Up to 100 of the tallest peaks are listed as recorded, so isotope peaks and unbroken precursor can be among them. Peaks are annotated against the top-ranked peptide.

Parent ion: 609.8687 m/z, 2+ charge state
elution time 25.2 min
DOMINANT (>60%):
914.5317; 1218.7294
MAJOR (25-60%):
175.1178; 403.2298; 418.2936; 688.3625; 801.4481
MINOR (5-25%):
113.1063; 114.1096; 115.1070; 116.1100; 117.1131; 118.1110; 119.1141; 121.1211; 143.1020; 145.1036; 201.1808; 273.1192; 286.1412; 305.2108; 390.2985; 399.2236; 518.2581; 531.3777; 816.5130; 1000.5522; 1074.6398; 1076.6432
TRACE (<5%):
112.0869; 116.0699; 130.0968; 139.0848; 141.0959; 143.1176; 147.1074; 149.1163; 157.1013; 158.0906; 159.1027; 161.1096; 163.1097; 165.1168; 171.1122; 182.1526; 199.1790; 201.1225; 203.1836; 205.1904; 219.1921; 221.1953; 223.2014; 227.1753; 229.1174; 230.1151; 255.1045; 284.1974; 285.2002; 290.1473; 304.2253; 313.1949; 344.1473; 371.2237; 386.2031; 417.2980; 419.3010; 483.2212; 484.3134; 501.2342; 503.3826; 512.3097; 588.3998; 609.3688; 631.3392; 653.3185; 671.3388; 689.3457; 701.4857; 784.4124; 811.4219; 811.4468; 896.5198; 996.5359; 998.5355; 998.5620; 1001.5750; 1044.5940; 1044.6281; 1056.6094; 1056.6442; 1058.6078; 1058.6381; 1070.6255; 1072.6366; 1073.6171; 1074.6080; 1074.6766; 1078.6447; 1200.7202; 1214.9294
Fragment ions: y1 +R at 175.1178 | y2 +D at 290.1473 | y3 +I at 403.2298 | y4 +D at 518.2581 | y5 +I at 631.3392 | y6 +G at 688.3625 | y7 +I at 801.4481 | b1 +[+304.2054]-I at 418.2936 | b2 +I at 531.3777 | b3 +G at 588.3998 | b4 +I at 701.4857 | b5 +D at 816.5130 | b7 +ID at 1044.6281 | y1-NH3 at 158.0906 | y2-NH3 at 273.1192 | y3-NH3 at 386.2031 | y4-NH3 at 501.2342 | y6-NH3 at 671.3388 | y7-NH3 at 784.4124 | a1 at 390.2985 | a2 at 503.3826 | precursor at 1218.7294 | internal-IG-CO at 143.1176 | internal-IG at 171.1122 | internal-ID-CO at 201.1225 | internal-ID at 229.1174 | internal-IGI at 284.1974 | internal-GID at 286.1412 | internal-DID at 344.1473 | internal-IGID at 399.2236 | Imm-R-NH3 at 112.0869 | tag ion at 305.2108 | reporter ion at 113.1063 | reporter ion at 114.1096 | reporter ion at 115.1070 | reporter ion at 116.1100 | reporter ion at 117.1131 | reporter ion at 118.1110 | reporter ion at 119.1141 | reporter ion at 121.1211 | b1 iso1 at 419.3010
Proposed peptide: [+304.2054]-IIGIDIDR
Probability correct: 0.99
Chemical formula: C47[13C]7H95N14[15N]O16
Precursor error: -4.8 ppm
Explained intensity: 73%
Backbone bonds with an ion: 7 of 7
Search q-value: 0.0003

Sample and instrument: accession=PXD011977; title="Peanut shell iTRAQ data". Material from Arachis hypogaea was analysed. Experimental condition: run type: fraction series; material: shell; extract: high-pH reversed-phase peptide fraction; itraq channels: mixed treatment conditions. The protein sample was treated with trypsin for digestion. Note that the instrument was TripleTOF 5600.